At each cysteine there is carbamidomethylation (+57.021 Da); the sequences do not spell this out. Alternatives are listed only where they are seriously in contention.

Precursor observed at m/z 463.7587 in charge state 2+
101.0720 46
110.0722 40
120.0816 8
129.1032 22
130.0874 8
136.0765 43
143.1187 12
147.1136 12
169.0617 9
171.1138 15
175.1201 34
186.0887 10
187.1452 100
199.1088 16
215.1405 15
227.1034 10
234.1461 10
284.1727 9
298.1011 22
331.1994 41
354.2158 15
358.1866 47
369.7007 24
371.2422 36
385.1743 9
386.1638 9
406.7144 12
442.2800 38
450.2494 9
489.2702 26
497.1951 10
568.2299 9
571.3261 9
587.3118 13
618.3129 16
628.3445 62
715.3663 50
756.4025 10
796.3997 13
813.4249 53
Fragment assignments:
101.0720 → imm. Q
143.1187 → a2+
171.1138 → b2+
175.1201 → y1+
354.2158 → y3-NH3+
369.7007 → y7-H2O++
371.2422 → y3+
442.2800 → y4+
571.3261 → y5+
628.3445 → y6+
756.4025 → y7+
796.3997 → y8-NH3+
813.4249 → y8+
First choice: LGQGEAPVR [99%]
Mods: none
Calculated monoisotopic mass: 925.4981 Da
Share of listed intensity explained: 39%
Taxon: Candida albicans
Residues the ladder does not order: P7-V8

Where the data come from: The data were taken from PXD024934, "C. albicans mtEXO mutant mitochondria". The sample analysed here came from Candida albicans. Recorded for this sample: material: isolated mitochondria; extract: FASP trypsin digest. Proteins were cut into peptides with trypsin. Data were collected with HCD fragmentation on LTQ Orbitrap Elite.